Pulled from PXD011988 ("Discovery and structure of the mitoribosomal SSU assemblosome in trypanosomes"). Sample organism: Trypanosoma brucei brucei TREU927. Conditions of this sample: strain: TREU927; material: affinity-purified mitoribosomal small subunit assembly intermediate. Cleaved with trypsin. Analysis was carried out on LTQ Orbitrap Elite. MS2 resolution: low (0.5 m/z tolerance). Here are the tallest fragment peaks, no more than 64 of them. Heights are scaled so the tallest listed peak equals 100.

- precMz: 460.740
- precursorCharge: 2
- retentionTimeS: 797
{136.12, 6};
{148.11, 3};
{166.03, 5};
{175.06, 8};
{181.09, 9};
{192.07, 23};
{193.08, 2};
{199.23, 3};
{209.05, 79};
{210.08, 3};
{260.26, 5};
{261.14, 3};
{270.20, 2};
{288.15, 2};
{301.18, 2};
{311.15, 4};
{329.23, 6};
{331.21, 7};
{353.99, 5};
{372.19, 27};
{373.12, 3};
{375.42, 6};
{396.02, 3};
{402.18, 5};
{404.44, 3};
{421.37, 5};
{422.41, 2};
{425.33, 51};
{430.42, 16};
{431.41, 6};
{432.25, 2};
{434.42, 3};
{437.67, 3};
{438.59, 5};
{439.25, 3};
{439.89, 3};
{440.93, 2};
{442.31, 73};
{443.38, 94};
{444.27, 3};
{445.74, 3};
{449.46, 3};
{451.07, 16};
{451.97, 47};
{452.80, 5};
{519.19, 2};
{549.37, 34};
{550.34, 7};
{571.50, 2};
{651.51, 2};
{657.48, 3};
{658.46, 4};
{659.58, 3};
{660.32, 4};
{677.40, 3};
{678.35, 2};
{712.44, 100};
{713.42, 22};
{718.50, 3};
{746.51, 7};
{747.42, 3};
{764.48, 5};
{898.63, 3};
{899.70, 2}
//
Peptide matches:
- AHYFNLR | confident, 99%
Mods: none; Intensity explained: 56%; Backbone bonds with an ion: 6 of 6; Protein's organism: Trypanosoma brucei; Order not fixed by the main ion series: none
What each peak is:
* 712.44 = y_5
* 209.05 = b_2
* 425.33 = y_6++
* 451.97 = parent-H2O++
* 549.37 = y_4
* 372.19 = b_3
* 192.07 = b_2-NH3
* 713.42 = y_5 isotope
* 181.09 = a_2
* 175.06 = y_1
* 550.34 = y_4 isotope
* 746.51 = b_6
* 136.12 = Imm-Y
* 402.18 = y_3
* 747.42 = b_6 isotope
* 373.12 = b_3 isotope
* 519.19 = b_4
* 288.15 = y_2
* 270.20 = y_2-H2O